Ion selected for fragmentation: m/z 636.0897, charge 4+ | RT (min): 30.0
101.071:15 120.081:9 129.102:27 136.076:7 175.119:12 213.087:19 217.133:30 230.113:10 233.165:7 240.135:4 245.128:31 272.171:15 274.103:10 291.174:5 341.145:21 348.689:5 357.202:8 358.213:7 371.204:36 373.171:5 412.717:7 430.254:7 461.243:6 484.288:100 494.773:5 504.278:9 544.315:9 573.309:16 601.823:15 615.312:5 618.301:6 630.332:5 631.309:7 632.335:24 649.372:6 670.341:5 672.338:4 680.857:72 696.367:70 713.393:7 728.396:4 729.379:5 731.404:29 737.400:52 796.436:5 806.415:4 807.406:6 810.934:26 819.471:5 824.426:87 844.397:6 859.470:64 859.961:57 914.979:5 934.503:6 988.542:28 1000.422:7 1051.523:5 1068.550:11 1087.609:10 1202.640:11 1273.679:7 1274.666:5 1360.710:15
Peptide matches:
1) RVDIPDQPFISADVEKVQTVER: 0.99
Formula: C111H181N31O37; Calculated monoisotopic mass: 2540.3235 Da; Precursor error: +2.4 ppm; Matched intensity: 78%; Cleavages seen: 17 of 21; Organism: Akkermansia muciniphila; Order not fixed by the main ion series: R1-D3, T19-E21
Peaks accounted for: imm(Q) 101.071 | b(2)-NH3^2 120.081 | y(1) 175.119 | internal PD 213.087 | internal PF-CO 217.133 | internal QT 230.113 | internal PF 245.128 | internal SAD 274.103 | b(5)^2 291.174 | internal PDQ 341.145 | b(6)^2 348.689 | y(6)-H2O^2 357.202 | internal PFI 358.213 | b(3) 371.204 | internal SADV 373.171 | b(7)^2 412.717 | y(7)^2 430.254 | b(8)^2 461.243 | b(4) 484.288 | y(8)^2 494.773 | y(4) 504.278 | y(15)^3 573.309 | y(10)^2 601.823 | y(5)-NH3 615.312 | internal PFISAD 631.309 | y(5) 632.335 | y(12)-NH3^2 672.338 | y(12)^2 680.857 | b(6) 696.367 | y(6)-H2O 713.393 | y(13)-H2O^2 728.396 | y(6) 731.404 | y(13)^2 737.400 | a(7) 796.436 | b(7)-H2O 806.415 | b(7)-NH3 807.406 | y(14)^2 810.934 | b(7) 824.426 | y(16)-NH3^2 914.979 | y(8) 988.542 | b(9)-NH3 1051.523 | b(9) 1068.550 | y(9) 1087.609 | y(10) 1202.640 | y(11) 1273.679 | y(12) 1360.710

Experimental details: Sampled organism(s): Akkermansia muciniphila ATCC BAA-835. The sample: strain: MucT (ATCC BAA-835); material: cells; medium: basal medium; treatment: vehicle control; time: 21 h. The sample was digested using trypsin. Instrument used: Orbitrap Exploris 480. Fragmentation used: HCD.